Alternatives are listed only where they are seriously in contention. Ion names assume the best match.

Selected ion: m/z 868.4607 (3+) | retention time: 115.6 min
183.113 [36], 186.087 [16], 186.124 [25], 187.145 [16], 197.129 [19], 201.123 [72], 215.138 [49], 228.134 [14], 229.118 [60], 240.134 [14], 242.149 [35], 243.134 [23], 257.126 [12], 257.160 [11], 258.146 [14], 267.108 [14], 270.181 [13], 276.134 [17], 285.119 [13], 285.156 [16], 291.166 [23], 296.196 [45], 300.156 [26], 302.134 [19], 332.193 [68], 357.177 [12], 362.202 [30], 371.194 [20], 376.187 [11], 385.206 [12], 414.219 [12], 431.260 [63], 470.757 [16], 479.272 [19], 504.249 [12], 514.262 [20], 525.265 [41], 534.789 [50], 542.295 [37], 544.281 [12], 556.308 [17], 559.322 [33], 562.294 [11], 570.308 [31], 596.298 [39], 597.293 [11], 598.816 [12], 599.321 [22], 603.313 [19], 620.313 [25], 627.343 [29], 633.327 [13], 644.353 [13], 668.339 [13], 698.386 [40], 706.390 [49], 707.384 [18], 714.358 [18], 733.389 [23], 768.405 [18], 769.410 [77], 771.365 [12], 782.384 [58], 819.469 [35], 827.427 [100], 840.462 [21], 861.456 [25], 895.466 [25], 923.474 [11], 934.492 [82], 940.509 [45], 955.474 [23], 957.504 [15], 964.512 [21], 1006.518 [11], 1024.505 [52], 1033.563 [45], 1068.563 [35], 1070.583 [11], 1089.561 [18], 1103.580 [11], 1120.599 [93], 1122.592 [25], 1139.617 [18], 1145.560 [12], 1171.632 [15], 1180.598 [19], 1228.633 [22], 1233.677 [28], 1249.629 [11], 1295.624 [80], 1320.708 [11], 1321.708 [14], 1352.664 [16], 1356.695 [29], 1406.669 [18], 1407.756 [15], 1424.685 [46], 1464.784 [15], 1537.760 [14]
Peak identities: y3 +GQK (332.193); y4 +V (431.260); y5 +Q (559.322); y6 +F (706.390); y7 +L (819.469); y8 +D (934.492); y9 +V (1033.563); y10 +S (1120.599); y11 +L (1233.677); y12 +S (1320.708); y13 +S (1407.756); y14 +G (1464.784); y15 2+ +A (768.405); b2 +ID (229.118); b3 +A (300.156); b4 +A (371.194); b5 +K[Carbamidomethyl] (556.308); b6 +A (627.343); b7 +A (698.386); b8 +E (827.427); b8 2+ (414.219); b9 +L (940.509); b9 2+ (470.757); b10 +Q (1068.563); b10 2+ (534.789); b11 +A (1139.617); b11 2+ (570.308); b12 2+ +G (598.816); y2-H2O (257.160); y2-NH3 (258.146); y5-NH3 (542.295); y10-NH3 (1103.580); b9-NH3 (923.474); b11-NH3 (1122.592); b13-H2O 2+ (633.327); b14-H2O (1352.664); b15-H2O 2+ (733.389); a2 (201.123); int GQ (186.087); int EL-CO (215.138); int QV (228.134); int LQ (242.149); int EL (243.134); int QAG (257.126); int FQ (276.134); int QVG (285.156); int SVD (302.134); int DLF (376.187); int AAEL (385.206); y12 isotope (1321.708)
Best match: IDAAK[Carbamidomethyl]AAELQAGSSLSVDLFQVGQK [fairly confident]
Modifications: carbamidomethylation on K5
Chemical formula: C113H187N31O39
Calculated mass: 2602.3602 Da
Precursor error: +0.0 ppm
Source protein: Large ribosomal subunit protein uL3 (rplC, Q1LI37)
Species: Cupriavidus metallidurans
Observed mass: 2602.360 Da

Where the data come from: The sample was sourced from Cupriavidus metallidurans CH34. Digestion: trypsin. The mass spectrometer used was Orbitrap Exploris 480, with HCD as the fragmentation method.